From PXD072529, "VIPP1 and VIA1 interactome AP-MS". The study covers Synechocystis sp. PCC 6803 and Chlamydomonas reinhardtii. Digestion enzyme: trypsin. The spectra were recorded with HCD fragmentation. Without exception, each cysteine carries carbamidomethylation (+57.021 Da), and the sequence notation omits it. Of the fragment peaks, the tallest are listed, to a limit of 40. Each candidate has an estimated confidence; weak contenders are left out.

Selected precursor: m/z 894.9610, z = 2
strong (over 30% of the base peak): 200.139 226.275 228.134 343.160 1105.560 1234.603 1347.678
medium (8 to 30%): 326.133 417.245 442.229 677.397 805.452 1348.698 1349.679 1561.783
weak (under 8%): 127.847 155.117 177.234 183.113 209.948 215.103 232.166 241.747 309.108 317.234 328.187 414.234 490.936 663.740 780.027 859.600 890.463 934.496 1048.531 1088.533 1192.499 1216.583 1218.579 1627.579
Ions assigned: 1105.560 -> y9; 1347.678 -> y11; 1561.783 -> y13; 228.134 -> b2; 343.160 -> b3; 442.229 -> b4; 1088.533 -> y9-NH3; 326.133 -> b3-NH3; 200.139 -> a2; 414.234 -> a4; 215.103 -> internal DV
Rank 1: INDVNKNSQLRNM(+15.99)AR
Estimated probability: 90%
Next best: -
Mods: oxidation on M13 | Molecular formula: C71H125N27O25S | Theoretical neutral mass: 1787.9061 Da | Precursor mass error: +0.8 ppm | Intensity explained: 48% | Backbone bonds with an ion: 4 of 14 | Protein match: t-SNARE coiled-coil homology domain-containing protein (CHLRE_02g100250v5, A8I4X5) | Order taken from the database: I1-N2, N5-K6, N7-R15